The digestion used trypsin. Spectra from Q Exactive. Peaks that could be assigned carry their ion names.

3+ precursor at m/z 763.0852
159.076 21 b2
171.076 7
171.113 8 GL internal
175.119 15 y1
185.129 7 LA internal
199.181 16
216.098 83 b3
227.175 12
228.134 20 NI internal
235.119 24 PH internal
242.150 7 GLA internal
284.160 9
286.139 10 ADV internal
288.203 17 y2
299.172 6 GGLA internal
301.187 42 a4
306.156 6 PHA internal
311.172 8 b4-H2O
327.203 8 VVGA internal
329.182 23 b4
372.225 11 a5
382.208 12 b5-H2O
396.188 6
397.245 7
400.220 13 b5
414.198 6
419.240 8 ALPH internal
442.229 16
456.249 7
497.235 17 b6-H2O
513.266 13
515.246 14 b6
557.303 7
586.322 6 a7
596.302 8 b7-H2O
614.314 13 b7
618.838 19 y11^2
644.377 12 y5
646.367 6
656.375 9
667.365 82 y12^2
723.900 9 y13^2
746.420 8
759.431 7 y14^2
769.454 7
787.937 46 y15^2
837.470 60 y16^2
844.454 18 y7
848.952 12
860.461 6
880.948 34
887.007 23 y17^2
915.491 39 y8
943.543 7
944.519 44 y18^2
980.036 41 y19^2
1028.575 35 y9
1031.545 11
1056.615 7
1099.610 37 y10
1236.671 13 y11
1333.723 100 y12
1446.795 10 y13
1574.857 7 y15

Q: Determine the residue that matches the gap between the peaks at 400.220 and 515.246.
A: A gap of 115.026 fits aspartate (D), residue mass 115.027.

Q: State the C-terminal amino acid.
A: R (arginine).

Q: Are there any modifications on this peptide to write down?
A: No.

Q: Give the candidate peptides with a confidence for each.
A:
1. TGGLADVVGALPHALAAENIELR | 99%